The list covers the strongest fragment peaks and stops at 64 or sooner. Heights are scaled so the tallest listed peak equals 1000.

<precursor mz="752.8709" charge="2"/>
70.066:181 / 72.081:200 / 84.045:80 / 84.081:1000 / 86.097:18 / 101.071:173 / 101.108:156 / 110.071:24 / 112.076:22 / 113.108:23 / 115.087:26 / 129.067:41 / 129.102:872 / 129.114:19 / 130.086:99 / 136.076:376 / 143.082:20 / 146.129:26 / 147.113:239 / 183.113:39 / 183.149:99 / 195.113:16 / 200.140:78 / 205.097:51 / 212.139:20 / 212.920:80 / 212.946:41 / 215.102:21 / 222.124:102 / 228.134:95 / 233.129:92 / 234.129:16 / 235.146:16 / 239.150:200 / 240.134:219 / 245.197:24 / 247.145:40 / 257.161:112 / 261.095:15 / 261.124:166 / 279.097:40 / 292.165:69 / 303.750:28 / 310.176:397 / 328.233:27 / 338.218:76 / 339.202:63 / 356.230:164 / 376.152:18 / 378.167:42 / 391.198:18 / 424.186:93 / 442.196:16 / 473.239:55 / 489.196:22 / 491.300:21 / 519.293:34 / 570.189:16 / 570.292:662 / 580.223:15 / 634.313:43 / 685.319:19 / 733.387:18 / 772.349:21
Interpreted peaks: 147.11 y1 | 310.18 y2 | 473.24 y3 | 570.29 y4 | 685.32 y5 | 772.35 y6 | 257.16 b2 | 356.23 b3 | 519.29 b4 | 634.31 b5 | 733.39 b6 | 129.10 y1-H2O | 130.09 y1-NH3 | 292.17 y2-H2O | 378.17 y6-NH3²⁺ | 239.15 b2-H2O | 240.13 b2-NH3 | 338.22 b3-H2O | 339.20 b3-NH3 | 101.11 a1 | 328.23 a3 | 491.30 a4 | 200.14 internal-QV-CO | 215.10 internal-DV | 228.13 internal-QV | 233.13 internal-PY-CO | 261.12 internal-PY | 279.10 internal-YD | 376.15 internal-DPY | 391.20 internal-QVY | 424.19 internal-PYY | 70.07 imm P | 72.08 imm V | 84.05 imm Q-NH3 | 84.08 imm K-NH3 | 101.07 imm Q | 136.08 imm Y
Candidate sequences:
  KQVYDVSDPYYK [0.99]
Precursor error: +1.8 ppm
Bond coverage: 10 of 11
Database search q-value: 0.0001
Source protein: Glutamine-binding protein/glutamine transport system permease (glnPH2, A0A3F3H406)
Residues: 105-116
Organism: Fructobacillus tropaeoli
Neutral mass: 1503.727 Da

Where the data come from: Origin (species): Fructobacillus tropaeoli. The sample: strain: CRL 2034; material: cell-free extract; medium: MRSf; time: 24 h growth; extract: size-exclusion chromatography selenium peak fraction, trypsin digest. Digest: trypsin. Peptides were fragmented with HCD and the spectra were recorded on Q Exactive HF.